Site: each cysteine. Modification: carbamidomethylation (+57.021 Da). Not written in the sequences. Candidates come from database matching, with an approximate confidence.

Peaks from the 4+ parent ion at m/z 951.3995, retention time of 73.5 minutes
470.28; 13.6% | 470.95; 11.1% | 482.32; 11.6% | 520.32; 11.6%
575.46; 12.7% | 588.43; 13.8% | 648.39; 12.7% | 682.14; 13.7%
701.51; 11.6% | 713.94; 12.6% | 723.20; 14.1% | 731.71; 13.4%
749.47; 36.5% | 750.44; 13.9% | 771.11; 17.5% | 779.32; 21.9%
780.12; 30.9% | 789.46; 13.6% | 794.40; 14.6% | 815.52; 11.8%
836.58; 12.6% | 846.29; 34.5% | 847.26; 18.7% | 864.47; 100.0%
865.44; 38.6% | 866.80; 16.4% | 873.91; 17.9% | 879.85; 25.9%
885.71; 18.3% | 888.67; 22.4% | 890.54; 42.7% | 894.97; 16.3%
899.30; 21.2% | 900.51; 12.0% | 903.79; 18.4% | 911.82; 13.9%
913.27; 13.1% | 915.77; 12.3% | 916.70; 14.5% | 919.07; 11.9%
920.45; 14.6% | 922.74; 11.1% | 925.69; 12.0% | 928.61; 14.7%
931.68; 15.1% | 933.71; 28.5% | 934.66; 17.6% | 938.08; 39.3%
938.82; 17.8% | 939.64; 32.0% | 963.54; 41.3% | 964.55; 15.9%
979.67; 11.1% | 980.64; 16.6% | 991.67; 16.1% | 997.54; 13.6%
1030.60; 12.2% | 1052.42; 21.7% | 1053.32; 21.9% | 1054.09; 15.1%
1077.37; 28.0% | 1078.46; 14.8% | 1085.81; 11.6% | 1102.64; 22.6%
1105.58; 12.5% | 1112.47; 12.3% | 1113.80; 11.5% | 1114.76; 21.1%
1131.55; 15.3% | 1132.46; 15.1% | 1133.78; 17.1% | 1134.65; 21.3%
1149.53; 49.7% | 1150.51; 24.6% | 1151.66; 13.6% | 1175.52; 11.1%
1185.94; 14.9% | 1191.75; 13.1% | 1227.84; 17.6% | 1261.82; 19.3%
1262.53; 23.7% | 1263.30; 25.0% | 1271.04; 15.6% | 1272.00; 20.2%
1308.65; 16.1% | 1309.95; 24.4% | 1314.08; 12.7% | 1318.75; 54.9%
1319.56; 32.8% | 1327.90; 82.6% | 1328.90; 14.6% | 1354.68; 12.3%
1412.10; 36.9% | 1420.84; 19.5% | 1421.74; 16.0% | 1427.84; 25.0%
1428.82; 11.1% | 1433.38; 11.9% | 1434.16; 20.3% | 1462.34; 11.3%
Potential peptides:
1) TETYDDYKDETTIDDSIM[Oxidation]DADSLWVDTQDDDR - 90%
Modifications: oxidation on M18; Monoisotopic mass: 3801.5483 Da; Precursor mass error: +5.4 ppm; Matched intensity: 34%; Protein: Microtubule-associated protein 2 (Map2, P20357); Location: 1371-1402; Measured neutral mass: 3801.569 Da
Fragment assignments: y4+ at 520.32, y5+ at 648.39, y6+ at 749.47, y6+ isotope at 750.44, b14++ at 846.29, y7+ at 864.47, y7+ isotope at 865.44, b16-H2O++ at 938.08, y8+ at 963.54, y8+ isotope at 964.55, b18++ at 1077.37, y19++ at 1114.76, b9+ at 1131.55, b19++ at 1134.65, y9+ at 1149.53, y9+ isotope at 1150.51, b21++ at 1227.84, b22++ at 1271.04, b23-H2O++ at 1318.75, b23++ at 1327.90, b24++ at 1420.84

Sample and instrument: The sample material stems from Mus musculus. Experimental condition: run type: fraction series; material: brain; extract: whole proteome, in-gel tryptic digest; fraction: 2. The protease used was trypsin. Instrument: LTQ Orbitrap, CID. MS2 resolution: low (0.5 m/z tolerance).